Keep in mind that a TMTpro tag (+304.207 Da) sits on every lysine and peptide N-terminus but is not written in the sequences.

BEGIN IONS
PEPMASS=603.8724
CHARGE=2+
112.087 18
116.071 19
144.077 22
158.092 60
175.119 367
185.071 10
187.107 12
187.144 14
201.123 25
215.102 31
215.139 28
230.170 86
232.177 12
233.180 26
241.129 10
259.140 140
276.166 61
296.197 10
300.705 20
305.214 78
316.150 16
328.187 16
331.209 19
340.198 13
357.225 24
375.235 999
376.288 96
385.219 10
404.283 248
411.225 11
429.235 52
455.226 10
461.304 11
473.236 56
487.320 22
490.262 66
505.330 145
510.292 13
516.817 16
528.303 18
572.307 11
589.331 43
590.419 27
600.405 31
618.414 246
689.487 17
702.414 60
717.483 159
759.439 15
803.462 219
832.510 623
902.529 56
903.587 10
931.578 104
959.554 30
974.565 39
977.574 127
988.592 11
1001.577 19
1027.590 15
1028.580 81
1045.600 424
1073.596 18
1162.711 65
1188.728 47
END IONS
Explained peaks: {"y1": 175.119, "y2": 276.166, "y3": 375.235, "y4": 490.262, "y5": 589.331, "y6": 702.414, "y7": 803.462, "b1": 404.283, "b2": 505.330, "b3": 618.414, "b4": 717.483, "b5": 832.510, "b6": 931.578, "y1-NH3": 158.092, "y2-NH3": 259.140, "y3-H2O": 357.225, "y4-NH3": 473.236, "y5-NH3": 572.307, "b2-H2O": 487.320, "b3-H2O": 600.405, "a1": 376.288, "a3": 590.419, "a4": 689.487, "a6": 903.587, "internal-VD-CO": 187.107, "internal-TL-CO": 187.144, "internal-VT": 201.123, "internal-VD": 215.102, "internal-TL": 215.139, "internal-DVT": 316.150, "internal-LVD": 328.187, "internal-TLVD": 429.235, "imm. R-NH3": 112.087, "whole tag": 305.214}
First choice: VTLVDVTR, probability 99%
Calculated mass: 1205.7304 Da | Explained intensity: 76% | Cleavages seen: 7 of 7 | Protein match: Titin (Ttn, A2ASS6) | Measured neutral mass: 1205.730 Da | Residues the ladder does not order: none

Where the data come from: Species: Mus musculus. Experimental condition: strain: C57BL/6J; genotype: wild type; mixed in run: ages 6, 15, 24 and 30 months. Digestion protease: trypsin. For these measurements the instrument was Orbitrap Fusion Lumos.